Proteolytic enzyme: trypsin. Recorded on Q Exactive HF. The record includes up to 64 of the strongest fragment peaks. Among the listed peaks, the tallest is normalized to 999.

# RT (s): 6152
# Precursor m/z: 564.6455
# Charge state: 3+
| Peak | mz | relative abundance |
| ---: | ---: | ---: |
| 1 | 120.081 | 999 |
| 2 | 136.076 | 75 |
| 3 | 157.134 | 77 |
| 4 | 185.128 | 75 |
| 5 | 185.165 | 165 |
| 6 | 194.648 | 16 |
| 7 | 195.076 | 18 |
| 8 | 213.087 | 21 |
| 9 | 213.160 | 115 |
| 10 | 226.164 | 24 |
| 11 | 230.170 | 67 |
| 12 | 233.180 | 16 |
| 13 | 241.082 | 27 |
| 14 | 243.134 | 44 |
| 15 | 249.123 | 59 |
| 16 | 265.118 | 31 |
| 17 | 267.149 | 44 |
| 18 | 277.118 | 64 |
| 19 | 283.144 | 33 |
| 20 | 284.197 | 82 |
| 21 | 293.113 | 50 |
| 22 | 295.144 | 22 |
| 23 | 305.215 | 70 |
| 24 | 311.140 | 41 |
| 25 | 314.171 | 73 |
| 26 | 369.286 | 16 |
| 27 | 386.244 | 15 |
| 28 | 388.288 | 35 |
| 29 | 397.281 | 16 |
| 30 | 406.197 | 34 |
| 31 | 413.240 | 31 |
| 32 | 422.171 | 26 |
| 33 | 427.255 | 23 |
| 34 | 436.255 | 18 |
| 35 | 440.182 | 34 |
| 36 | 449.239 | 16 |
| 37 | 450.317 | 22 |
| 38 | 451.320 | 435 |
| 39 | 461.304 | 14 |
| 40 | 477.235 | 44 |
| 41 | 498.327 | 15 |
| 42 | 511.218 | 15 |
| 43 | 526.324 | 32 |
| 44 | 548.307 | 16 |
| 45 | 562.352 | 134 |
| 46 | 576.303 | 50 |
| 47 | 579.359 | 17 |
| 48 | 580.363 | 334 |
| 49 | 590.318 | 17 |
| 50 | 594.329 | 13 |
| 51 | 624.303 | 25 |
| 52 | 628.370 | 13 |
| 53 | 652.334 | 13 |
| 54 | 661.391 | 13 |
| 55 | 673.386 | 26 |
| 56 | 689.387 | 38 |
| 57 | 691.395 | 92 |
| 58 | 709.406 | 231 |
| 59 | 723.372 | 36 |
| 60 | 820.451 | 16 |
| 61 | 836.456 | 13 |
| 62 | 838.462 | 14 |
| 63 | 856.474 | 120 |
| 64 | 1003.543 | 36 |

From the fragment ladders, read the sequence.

The precursor at m/z 564.6455 with charge 3+ has a neutral mass of 1690.915 Da.

y fragments, read from the C-terminus, starting with one water and one proton (19.018):
y1 451.320: +432.302 = K(+304.21)
y2 580.363: +129.043 = E
y3 709.406: +129.043 = E
y4 856.474: +147.068 = F
y5 1003.543: +147.069 = F
Delta (MH+ - last y): 688.38 = residues not identified by this step

b series, N-terminal residue first, counted from a proton (1.007):
b2 213.160: +212.153 = possibly L/I + V (order not shown)
b3 284.197: +71.037 = A
b4 397.281: +113.084 = L/I
b5 526.324: +129.043 = E
b6 689.387: +163.063 = Y
b7 836.456: +147.069 = F

What the steps support is (212.153 Da)ALEYFFEEK[+304.2071]; they leave the rest open. Any L could be I.

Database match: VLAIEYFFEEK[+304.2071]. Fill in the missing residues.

- VL: calculated 212.152, observed 212.153
Its calculated mass is 1690.914 Da, and the precursor gives 1690.915.

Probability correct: 0.99
Ion assignments: 120.081: imm. F; 136.076: imm. Y; 157.134: int(LA-CO); 185.128: int(LA); 185.165: a2; 213.160: b2; 226.164: y1^2; 243.134: int(IE); 249.123: int(FE-CO); 265.118: int(EY-CO); 267.149: int(FF-CO); 277.118: int(FE); 283.144: int(YF-CO); 284.197: b3; 293.113: int(EY); 295.144: int(FF); 305.215: intact tag; 311.140: int(YF); 314.171: int(AIE); 369.286: a4; 397.281: b4; 406.197: int(IEY); 422.171: int(EYF-H2O); 427.255: int(LAIE); 440.182: int(EYF); 451.320: y1; 477.235: int(AIEY); 498.327: a5; 526.324: b5; 562.352: y2-H2O; 580.363: y2; 661.391: a6; 689.387: b6; 691.395: y3-H2O; 709.406: y3; 836.456: b7; 838.462: y4-H2O; 856.474: y4; 1003.543: y5